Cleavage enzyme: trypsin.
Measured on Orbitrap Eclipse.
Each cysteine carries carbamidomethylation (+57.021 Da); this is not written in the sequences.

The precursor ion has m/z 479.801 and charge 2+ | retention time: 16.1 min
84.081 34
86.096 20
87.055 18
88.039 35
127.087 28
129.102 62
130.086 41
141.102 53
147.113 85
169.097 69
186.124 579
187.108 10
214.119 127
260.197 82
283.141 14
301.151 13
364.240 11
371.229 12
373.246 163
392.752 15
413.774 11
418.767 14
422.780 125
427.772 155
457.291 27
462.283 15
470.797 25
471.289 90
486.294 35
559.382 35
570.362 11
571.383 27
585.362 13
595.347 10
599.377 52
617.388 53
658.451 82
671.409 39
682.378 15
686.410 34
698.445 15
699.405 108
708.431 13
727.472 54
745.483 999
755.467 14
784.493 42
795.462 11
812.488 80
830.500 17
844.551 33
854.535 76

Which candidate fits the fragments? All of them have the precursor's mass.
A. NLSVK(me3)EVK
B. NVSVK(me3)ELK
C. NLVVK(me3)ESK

The answer is NVSVK(me3)ELK, option B. b and y ions that find a matching peak: 4 for A, 13 for B and 4 for C.

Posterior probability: 90%
Ion assignments: Imm-K-NH3 at 84.081 | Imm-L/I at 86.096 | a1 at 87.055 | y1-H2O at 129.102 | y1-NH3 at 130.086 | y1 at 147.113 | int VS-H2O at 169.097 | a2 at 186.124 | int VS at 187.108 | b2 at 214.119 | y2 at 260.197 | b3-H2O at 283.141 | b3 at 301.151 | y6-H2O++ at 364.240 | y3-H2O at 371.229 | y6++ at 373.246 | y7-H2O++ at 413.774 | y7++ at 422.780 | parent-H2O++ at 470.797 | parent-NH3++ at 471.289 | int SVK(me3)E at 486.294 | y4 at 559.382 | b5 at 570.362 | y5 at 658.451 | a6 at 671.409 | b6-NH3 at 682.378 | b6 at 699.405 | y6-H2O at 727.472 | y6 at 745.483 | a7 at 784.493 | b7-NH3 at 795.462 | b7 at 812.488 | y7 at 844.551